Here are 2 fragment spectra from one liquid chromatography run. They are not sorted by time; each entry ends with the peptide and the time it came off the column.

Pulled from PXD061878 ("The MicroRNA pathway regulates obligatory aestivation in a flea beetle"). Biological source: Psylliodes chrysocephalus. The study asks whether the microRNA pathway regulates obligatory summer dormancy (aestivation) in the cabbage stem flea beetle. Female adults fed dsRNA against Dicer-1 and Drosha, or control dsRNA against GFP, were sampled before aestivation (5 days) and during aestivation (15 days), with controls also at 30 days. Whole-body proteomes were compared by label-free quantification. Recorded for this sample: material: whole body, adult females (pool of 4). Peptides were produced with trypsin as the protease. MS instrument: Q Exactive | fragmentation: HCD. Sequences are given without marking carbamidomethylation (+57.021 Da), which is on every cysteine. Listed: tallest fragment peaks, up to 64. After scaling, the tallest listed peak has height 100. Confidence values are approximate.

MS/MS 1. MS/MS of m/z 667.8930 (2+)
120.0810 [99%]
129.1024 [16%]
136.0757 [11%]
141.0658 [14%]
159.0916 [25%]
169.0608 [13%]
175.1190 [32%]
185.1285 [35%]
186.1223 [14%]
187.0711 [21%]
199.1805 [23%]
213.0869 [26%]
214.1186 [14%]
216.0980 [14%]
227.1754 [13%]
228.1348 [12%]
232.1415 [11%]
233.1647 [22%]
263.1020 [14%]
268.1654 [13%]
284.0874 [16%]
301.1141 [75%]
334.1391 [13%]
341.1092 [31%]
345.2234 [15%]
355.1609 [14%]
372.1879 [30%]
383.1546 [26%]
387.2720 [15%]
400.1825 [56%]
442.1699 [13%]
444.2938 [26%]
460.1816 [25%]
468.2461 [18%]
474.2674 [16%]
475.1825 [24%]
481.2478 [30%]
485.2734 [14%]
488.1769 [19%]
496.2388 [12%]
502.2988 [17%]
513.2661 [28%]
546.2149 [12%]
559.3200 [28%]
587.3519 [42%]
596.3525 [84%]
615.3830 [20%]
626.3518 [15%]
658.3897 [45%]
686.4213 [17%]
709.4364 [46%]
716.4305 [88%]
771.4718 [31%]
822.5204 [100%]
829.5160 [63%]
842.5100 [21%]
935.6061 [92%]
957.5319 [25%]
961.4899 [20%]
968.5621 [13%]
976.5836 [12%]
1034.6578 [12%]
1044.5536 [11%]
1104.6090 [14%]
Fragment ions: 175.1190 [y1] | 596.3525 [y6] | 709.4364 [y7] | 822.5204 [y8] | 935.6061 [y9] | 187.0711 [b2] | 301.1141 [b3] | 400.1825 [b4] | 513.2661 [b5] | 626.3518 [b6] | 169.0608 [b2-18] | 284.0874 [b3-17] | 383.1546 [b4-17] | 496.2388 [b5-17] | 372.1879 [a4] | 485.2734 [a5] | 228.1348 [int(AGV)]
Likeliest peptide: N(deam)ANVIIIPAGVPR
Conf.: 85%
Also possible: NAN(deam)VIIIPAGVPR, 5%
Too few site-determining ions to place the modification firmly.
Elution time: 68.1 minutes

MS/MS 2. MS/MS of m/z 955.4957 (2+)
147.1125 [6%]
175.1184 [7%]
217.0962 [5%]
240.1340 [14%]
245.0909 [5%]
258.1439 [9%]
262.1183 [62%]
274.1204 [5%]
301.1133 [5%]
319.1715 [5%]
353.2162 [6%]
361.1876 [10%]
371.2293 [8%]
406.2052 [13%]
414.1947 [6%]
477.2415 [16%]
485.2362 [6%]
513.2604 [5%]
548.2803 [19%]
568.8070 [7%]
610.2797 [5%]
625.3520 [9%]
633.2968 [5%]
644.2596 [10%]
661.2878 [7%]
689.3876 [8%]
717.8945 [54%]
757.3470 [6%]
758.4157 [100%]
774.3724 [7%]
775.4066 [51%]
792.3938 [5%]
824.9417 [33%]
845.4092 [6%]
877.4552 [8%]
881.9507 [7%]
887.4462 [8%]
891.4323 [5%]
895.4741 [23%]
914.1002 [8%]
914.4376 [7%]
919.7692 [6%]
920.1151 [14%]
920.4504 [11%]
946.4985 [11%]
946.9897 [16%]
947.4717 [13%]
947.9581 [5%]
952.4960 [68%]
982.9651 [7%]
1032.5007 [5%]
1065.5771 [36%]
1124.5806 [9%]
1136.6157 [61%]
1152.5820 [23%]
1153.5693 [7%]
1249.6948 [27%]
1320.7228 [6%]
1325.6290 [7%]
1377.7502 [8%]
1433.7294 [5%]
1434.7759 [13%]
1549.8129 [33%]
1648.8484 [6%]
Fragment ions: 175.1184 [y1] | 319.1715 [y3] | 406.2052 [y4] | 477.2415 [y5] | 548.2803 [y6] | 758.4157 [y8] | 895.4741 [y9] | 952.4960 [y10] | 1065.5771 [y11] | 1136.6157 [y12] | 568.8070 [y12^2] | 1249.6948 [y13] | 625.3520 [y13^2] | 1320.7228 [y14] | 1377.7502 [y15] | 689.3876 [y15^2] | 1434.7759 [y16] | 717.8945 [y16^2] | 1549.8129 [y17] | 775.4066 [y17^2] | 881.9507 [y19^2] | 262.1183 [b2] | 361.1876 [b3] | 661.2878 [b7] | 774.3724 [b8] | 845.4092 [b9] | 1152.5820 [b12] | 1433.7294 [b15] | 1648.8484 [b18] | 824.9417 [b18^2] | 877.4552 [y9-18] | 245.0909 [b2-17] | 644.2596 [b7-17] | 757.3470 [b8-17] | 633.2968 [a7] | 1124.5806 [a12] | 946.4985 [p-18^2] | 946.9897 [p-17^2] | 301.1133 [int(N(deam)GGA)] | 353.2162 [int(PLAA)]
Likeliest peptide: FNVN(deam)GGAIALGHPLAASGSR
Conf.: 99%
Elution time: 45.1 minutes